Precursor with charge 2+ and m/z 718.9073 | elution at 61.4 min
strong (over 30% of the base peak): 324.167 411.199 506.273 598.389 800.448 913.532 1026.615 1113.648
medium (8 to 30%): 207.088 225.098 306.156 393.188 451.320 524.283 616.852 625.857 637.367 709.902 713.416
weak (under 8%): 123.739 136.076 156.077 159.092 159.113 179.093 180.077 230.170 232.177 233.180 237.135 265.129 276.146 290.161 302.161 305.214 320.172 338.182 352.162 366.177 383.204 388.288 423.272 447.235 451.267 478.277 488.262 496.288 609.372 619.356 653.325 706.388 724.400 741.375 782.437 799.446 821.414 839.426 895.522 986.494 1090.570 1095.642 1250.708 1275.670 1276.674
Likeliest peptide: SVHSLISDFK[TMTpro] [near certain, 99%]
Modifications: a TMTpro tag on K10
Monoisotopic mass: 1435.7996 Da
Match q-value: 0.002
Precursor neutral mass: 1435.800 Da
Order not fixed by the main ion series: S1-V2
Assignments: 451.320 [y1], 598.389 [y2], 713.416 [y3], 800.448 [y4], 913.532 [y5], 1026.615 [y6], 1113.648 [y7], 1250.708 [y8], 625.857 [y8++], 324.167 [b3], 411.199 [b4], 524.283 [b5], 637.367 [b6], 724.400 [b7], 839.426 [b8], 986.494 [b9], 782.437 [y4-H2O], 895.522 [y5-H2O], 1095.642 [y7-H2O], 616.852 [y8-H2O++], 306.156 [b3-H2O], 393.188 [b4-H2O], 506.273 [b5-H2O], 619.356 [b6-H2O], 706.388 [b7-H2O], 821.414 [b8-H2O], 159.113 [a2], 383.204 [a4], 496.288 [a5], 609.372 [a6], 709.902 [precursor-H2O++], 207.088 [int. HS-H2O], 225.098 [int. HS], 237.135 [int. VH], 320.172 [int. HSL-H2O], 338.182 [int. HSL], 451.267 [int. HSLI], 305.214 [tag ion]

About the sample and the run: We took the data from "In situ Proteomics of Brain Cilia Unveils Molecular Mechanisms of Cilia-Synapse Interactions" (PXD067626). organism=Mus musculus. Proteolysis was carried out with trypsin. For these spectra the fragmentation method was HCD.